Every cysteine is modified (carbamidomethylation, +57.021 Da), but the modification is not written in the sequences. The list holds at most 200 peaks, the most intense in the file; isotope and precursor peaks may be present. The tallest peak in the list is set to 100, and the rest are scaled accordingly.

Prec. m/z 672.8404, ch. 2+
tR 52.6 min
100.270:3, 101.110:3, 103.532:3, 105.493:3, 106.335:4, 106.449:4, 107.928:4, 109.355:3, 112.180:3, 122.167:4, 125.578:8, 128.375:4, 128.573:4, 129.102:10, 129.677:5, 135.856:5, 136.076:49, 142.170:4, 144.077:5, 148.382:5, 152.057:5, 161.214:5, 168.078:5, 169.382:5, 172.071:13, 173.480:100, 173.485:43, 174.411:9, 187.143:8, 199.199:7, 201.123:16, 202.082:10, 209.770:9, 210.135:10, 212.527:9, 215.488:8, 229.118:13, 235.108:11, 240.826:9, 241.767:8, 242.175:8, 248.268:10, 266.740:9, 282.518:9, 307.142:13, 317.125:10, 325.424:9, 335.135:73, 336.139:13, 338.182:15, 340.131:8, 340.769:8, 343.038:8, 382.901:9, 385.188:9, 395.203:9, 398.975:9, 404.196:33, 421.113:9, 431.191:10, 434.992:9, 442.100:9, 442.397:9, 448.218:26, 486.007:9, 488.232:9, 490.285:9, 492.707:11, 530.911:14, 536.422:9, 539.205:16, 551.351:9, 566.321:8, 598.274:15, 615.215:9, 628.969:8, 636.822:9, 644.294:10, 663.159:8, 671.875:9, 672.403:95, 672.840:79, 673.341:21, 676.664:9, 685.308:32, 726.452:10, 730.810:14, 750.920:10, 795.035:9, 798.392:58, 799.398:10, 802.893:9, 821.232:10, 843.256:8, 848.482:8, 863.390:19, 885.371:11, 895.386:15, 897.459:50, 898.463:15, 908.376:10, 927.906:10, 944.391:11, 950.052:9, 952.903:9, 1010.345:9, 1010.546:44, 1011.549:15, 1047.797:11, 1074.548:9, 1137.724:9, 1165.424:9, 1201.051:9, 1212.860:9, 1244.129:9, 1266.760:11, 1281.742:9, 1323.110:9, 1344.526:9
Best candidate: NGYLVISGHPCK, almost certain, 99%
Mods: only the fixed ones
Calculated mass: 1343.6656 Da
Share of listed intensity explained: 37%
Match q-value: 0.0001
Protein's organism: Chlamydomonas reinhardtii
Stretches of unproven order: N1-G2, G8-H9, C11-K12
Ion assignments: 307.142 [y2], 404.196 [y3], 598.274 [y5], 685.308 [y6], 798.392 [y7], 897.459 [y8], 1010.546 [y9], 172.071 [b2], 335.135 [b3], 448.218 [b4], 129.102 [y1-H2O], 317.125 [b3-H2O], 431.191 [b4-NH3], 144.077 [a2], 672.840 [precursor 2+], 395.203 [ISGH internal], 136.076 [Y immonium], 336.139 [b3 iso1], 673.341 [precursor 2+ iso1], 799.398 [y7 iso1], 898.463 [y8 iso1], 1011.549 [y9 iso1]

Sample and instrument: This one is from Chlamydomonas reinhardtii. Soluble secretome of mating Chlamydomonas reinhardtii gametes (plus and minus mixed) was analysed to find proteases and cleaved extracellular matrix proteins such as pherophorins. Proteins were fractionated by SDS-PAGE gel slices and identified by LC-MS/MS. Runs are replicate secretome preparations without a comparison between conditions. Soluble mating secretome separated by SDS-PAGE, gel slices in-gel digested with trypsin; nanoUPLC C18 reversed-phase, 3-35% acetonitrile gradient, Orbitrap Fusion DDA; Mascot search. Experimental condition: material: soluble secretome of mating gametes; extract: SDS-PAGE gel slice, tryptic digest. The sample was digested using trypsin. Instrument: Orbitrap Fusion; fragmentation: HCD.